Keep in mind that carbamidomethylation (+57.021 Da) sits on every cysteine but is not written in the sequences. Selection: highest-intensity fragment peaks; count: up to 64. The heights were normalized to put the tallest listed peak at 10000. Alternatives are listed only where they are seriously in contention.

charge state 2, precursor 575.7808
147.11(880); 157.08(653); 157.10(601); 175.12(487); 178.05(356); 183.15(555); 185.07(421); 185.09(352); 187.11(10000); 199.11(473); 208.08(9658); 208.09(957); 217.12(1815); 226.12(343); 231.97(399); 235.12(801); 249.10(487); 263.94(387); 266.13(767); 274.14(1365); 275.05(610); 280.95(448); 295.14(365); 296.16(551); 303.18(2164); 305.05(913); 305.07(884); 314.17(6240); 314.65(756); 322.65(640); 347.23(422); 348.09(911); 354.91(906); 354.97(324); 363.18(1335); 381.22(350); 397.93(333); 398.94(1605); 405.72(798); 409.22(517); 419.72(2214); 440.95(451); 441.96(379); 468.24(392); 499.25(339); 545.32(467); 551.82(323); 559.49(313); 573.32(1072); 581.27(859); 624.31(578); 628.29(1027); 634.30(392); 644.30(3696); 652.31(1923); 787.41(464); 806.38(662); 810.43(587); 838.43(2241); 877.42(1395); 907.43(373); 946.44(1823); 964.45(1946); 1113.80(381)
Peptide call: LGTHGDAPGASPA
Reliability: secure, 99%
PTMs: none | Formula: C48H75N15O18 | Calculated monoisotopic mass: 1149.5415 Da | Mass error: +4.9 ppm | Intensity explained: 29% | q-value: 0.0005 | Protein match: Sortilin-related receptor (Sorl1, O88307) | Protein's organism: Mus musculus | Observed mass: 1149.547 Da | Residues whose order the peaks leave open: L1-H4, G5-D6, P8-G9, P12-A13
Annotation:
147.11(880) (?); 157.08(653) (?); 157.10(601) (?); 175.12(487) (?); 178.05(356) (?); 183.15(555) (?); 185.07(421) (?); 185.09(352) (?); 187.11(10000) (y2); 199.11(473) (?); 208.08(9658) (?); 208.09(957) (?); 217.12(1815) (?); 226.12(343) (internal APG); 231.97(399) (?); 235.12(801) (?); 249.10(487) (?); 263.94(387) (?); 266.13(767) (?); 274.14(1365) (y3); 275.05(610) (?); 280.95(448) (?); 295.14(365) (?); 296.16(551) (?); 303.18(2164) (?); 305.05(913) (?); 305.07(884) (?); 314.17(6240) (?); 314.65(756) (?); 322.65(640) (?); 347.23(422) (?); 348.09(911) (?); 354.91(906) (?); 354.97(324) (?); 363.18(1335) (?); 381.22(350) (a4); 397.93(333) (?); 398.94(1605) (?); 405.72(798) (?); 409.22(517) (b4); 419.72(2214) (?); 440.95(451) (?); 441.96(379) (?); 468.24(392) (?); 499.25(339) (y6); 545.32(467) (?); 551.82(323) (?); 559.49(313) (?); 573.32(1072) (?); 581.27(859) (b6); 624.31(578) (a7); 628.29(1027) (?); 634.30(392) (b7-18); 644.30(3696) (?); 652.31(1923) (b7); 787.41(464) (?); 806.38(662) (b9); 810.43(587) (?); 838.43(2241) (?); 877.42(1395) (b10); 907.43(373) (?); 946.44(1823) (b11-18); 964.45(1946) (b11); 1113.80(381) (?)

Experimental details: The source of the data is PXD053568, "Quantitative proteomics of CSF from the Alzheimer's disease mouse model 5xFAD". The sample material stems from Mus musculus. Recorded for this sample: material: cerebrospinal fluid. Protein cleavage by trypsin. MS2 spectra: HCD, acquired on Q Exactive HF.